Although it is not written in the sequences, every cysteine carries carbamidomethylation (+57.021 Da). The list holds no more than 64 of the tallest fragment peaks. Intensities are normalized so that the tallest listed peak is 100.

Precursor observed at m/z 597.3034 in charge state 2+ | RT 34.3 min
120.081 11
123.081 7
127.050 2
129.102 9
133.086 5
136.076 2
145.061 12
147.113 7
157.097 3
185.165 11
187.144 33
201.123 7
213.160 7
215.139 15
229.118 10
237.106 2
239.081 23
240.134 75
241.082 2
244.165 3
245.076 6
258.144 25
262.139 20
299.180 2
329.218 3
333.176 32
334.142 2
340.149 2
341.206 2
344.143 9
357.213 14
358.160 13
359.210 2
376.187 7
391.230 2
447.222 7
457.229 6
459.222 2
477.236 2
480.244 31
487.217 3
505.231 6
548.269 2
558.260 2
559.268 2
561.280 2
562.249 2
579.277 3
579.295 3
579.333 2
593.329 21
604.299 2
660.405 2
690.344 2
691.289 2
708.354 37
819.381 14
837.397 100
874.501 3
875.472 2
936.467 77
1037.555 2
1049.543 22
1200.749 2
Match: [Carbamyl]-TLVEDLFADK
Posterior probability: 99%
Mods: carbamylation on the N-terminus; Theoretical neutral mass: 1192.5976 Da; Bond coverage: 9 of 9; From protein: U5 small nuclear ribonucleoprotein 200 kDa helicase (SNRNP200, O75643); Organism: Homo sapiens; Observed mass: 1192.592 Da; Order taken from the database: none
Ions assigned: y1 147.113, y2 262.139, y3 333.176, y4 480.244, y5 593.329, y6 708.354, y7 837.397, y8 936.467, y9 1049.543, b1 145.061, b2 258.144, b3 357.213, y1-H2O 129.102, y6-H2O 690.344, y7-H2O 819.381, b2-H2O 240.134, a3 329.218, int LV-CO 185.165, int VE-CO 201.123, int LV 213.160, int VE 229.118, int ED 245.076, int FAD 334.142, int EDL-H2O 340.149, int VED 344.143, int EDL 358.160, int DLF 376.187, int DLFA 447.222, int LVED 457.229, int EDLF 505.231, Imm-F 120.081

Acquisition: The sample is from Homo sapiens. The sample: run type: fraction series; strain: HEK293; material: cells; fraction: 03. The peptides result from digestion with trypsin. Tandem mass spectra were obtained by HCD.